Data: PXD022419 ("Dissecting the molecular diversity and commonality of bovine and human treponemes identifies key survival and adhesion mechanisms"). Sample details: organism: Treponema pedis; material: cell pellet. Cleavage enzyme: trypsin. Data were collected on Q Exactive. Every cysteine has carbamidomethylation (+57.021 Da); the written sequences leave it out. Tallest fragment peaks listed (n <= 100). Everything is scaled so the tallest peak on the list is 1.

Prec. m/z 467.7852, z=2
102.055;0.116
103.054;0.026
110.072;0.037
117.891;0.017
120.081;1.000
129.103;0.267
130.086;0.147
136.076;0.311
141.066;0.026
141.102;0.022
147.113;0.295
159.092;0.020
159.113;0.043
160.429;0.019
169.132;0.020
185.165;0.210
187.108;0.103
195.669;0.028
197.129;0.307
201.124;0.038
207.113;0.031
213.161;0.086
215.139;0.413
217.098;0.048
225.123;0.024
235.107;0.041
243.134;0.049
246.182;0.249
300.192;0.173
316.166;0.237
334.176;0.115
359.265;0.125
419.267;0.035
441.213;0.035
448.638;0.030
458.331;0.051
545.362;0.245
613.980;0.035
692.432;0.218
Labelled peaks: {"147.113": "y1 +K", "246.182": "y2 +V", "359.265": "y3 +I", "458.331": "y4 +V", "545.362": "y5 +S", "692.432": "y6 +F", "243.134": "b2 +EL", "129.103": "y1-H2O", "130.086": "y1-NH3", "225.123": "b2-H2O", "102.055": "a1", "215.139": "a2", "159.113": "int SV-CO", "185.165": "int VI-CO", "187.108": "int SV", "207.113": "int FS-CO", "213.161": "int VI", "217.098": "int FS-H2O", "235.107": "int FS", "300.192": "int SVI", "316.166": "int FSV-H2O", "334.176": "int FSV", "120.081": "immonium F"}
Interpretation: ELFSVIVK
Confidence: very strong
Next best: nothing close
PTMs: none
Molecular formula: C45H75N9O12
Calculated monoisotopic mass: 933.5535 Da
Intensity explained: 81%
Bonds covered: 6 of 7
Neutral mass: 933.556 Da
Order not shown by the fragments: E1-L2